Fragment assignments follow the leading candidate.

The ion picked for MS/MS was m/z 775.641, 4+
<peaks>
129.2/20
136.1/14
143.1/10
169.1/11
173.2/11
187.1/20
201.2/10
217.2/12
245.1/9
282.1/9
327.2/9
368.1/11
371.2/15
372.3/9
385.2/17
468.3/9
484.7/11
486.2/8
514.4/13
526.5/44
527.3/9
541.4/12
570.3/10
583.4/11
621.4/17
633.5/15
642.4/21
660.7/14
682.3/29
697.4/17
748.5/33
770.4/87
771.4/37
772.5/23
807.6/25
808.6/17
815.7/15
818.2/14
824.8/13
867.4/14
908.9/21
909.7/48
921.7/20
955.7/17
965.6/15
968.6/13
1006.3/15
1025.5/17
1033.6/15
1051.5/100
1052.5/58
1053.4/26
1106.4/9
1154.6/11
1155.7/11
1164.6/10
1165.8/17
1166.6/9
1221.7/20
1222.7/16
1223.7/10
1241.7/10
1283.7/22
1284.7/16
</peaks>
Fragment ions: y9 at 1051.5, b7 at 770.4, y9 iso1 at 1052.5, y9^2 at 526.5, b7 iso1 at 771.4, b12 at 1283.7, b6 at 642.4, y17^2 at 908.9, y11 at 1221.7, y22^2 at 1165.8, b10 at 1025.5, b12 iso1 at 1284.7, y11 iso1 at 1222.7, y3 at 371.2, b8 at 867.4, y15^2 at 824.8, b9 at 968.6, y2-NH3 at 217.2, b5 at 541.4, b11 at 1154.6, a2 at 143.1, y10 at 1164.6, y4 at 486.2
Assignment: GLDRVTQPTGEEPALSNLGLPFSSFDHSK, 0.99
Formula: C136H211N37O46; Share of listed intensity explained: 48%; Bond coverage: 14 of 28; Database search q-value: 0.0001; Observed mass: 3098.535 Da

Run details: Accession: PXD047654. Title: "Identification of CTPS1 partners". Organism: Homo sapiens. Sample conditions: strain: HEK293T; material: cells; extract: GFP-Trap immunoprecipitate, on-bead tryptic digest. Proteins were digested with trypsin. The fragmentation method was HCD, and the measurements were made on Orbitrap Fusion. The fragment scans are low resolution (about ±0.5 m/z).